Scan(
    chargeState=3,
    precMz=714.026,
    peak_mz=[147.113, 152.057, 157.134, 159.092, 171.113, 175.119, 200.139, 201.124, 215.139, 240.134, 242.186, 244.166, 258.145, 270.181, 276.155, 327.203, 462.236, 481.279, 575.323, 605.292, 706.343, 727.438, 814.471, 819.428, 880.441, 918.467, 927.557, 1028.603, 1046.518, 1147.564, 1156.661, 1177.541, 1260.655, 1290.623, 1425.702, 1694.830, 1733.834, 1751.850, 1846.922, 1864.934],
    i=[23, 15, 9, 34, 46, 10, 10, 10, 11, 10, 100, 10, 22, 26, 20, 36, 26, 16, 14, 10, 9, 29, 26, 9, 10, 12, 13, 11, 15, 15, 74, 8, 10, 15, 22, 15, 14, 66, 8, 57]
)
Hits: unknown
Measured neutral mass: 2139.056 Da

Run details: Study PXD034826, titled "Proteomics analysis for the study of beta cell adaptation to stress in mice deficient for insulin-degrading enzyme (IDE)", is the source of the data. Sample source (organism): Mus musculus. The sample: strain: NOD; material: pancreatic islets. The digesting enzyme was trypsin. MS instrument: timsTOF. The software merged each recognised isotope cluster into one peak at charge 1.